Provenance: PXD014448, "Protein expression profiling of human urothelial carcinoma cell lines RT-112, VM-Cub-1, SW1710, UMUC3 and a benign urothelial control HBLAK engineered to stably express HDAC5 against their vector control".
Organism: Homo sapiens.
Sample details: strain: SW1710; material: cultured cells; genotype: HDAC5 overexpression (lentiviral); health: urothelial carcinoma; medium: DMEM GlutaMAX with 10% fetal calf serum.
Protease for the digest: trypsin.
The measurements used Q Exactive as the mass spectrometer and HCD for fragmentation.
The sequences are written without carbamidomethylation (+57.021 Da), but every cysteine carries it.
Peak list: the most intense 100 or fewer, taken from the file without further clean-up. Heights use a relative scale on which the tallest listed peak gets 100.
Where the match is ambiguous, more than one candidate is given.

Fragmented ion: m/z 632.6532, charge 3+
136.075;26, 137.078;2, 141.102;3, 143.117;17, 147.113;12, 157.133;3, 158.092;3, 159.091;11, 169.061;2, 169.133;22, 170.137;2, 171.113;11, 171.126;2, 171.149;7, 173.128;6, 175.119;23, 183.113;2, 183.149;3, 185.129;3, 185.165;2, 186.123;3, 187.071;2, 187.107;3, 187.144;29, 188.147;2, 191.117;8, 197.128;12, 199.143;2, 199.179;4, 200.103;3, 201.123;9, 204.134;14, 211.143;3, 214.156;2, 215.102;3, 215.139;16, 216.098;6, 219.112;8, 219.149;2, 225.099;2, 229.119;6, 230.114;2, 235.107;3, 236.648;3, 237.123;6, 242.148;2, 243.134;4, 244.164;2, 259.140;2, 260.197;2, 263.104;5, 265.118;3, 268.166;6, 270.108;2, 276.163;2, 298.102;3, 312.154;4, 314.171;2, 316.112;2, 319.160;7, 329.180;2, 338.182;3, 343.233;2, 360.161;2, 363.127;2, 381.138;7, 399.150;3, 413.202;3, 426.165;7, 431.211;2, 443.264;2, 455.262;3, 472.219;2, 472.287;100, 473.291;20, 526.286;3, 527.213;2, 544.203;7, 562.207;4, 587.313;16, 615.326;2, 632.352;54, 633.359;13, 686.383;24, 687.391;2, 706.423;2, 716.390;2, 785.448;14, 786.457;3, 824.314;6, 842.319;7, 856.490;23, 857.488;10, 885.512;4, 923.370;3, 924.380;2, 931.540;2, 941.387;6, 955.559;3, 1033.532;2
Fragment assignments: 175.119 = y1 +R | 276.163 = y2 +T | 472.287 = y4 +PV | 236.648 = y4++ | 587.313 = y5 +D | 686.383 = y6 +V | 785.448 = y7 +V | 856.490 = y8 +A | 955.559 = y9 +V | 187.071 = b2 +EG | 316.112 = b3 +E | 842.319 = b7 | 941.387 = b8 +V | 158.092 = y1-NH3 | 259.140 = y2-NH3 | 455.262 = y4-NH3 | 169.061 = b2-H2O | 298.102 = b3-H2O | 399.150 = b4-H2O | 824.314 = b7-H2O | 923.370 = b8-H2O | 143.117 = int(VA-CO) | 169.133 = int(PV-CO) | 171.113 = int(VA) | 171.149 = int(VV-CO) | 173.128 = int(VT-CO) | 183.113 = int(VT-H2O) | 187.107 = int(DV-CO) | 197.128 = int(PV) | 199.143 = int(VV) | 201.123 = int(VT) | 215.102 = int(DV) | 235.107 = int(FD-CO) | 237.123 = int(TY-CO) | 263.104 = int(FD) | 265.118 = int(TY) | 312.154 = int(VDP) | 314.171 = int(DVV) | 413.202 = int(DPVT) | 426.165 = int(YFD) | 527.213 = int(TYFD) | 136.075 = immonium Y | 137.078 = immonium Y isotope | 170.137 = int(PV-CO) isotope | 473.291 = y4 isotope | 687.391 = y6 isotope | 786.457 = y7 isotope | 857.488 = y8 isotope | 924.380 = b8-H2O isotope
Interpretation: EGETYFDVVAVVDPVTR (99%)
Molecular formula: C85H130N20O29; Theoretical neutral mass: 1894.9313 Da; Cleavages seen: 11 of 16; From protein: UDP-glucose:glycoprotein glucosyltransferase 1 (UGGT1, Q9NYU2); Location: 982-998; Precursor neutral mass: 1894.938 Da; Order not shown by the fragments: E1-G2, T4-D7, P14-V15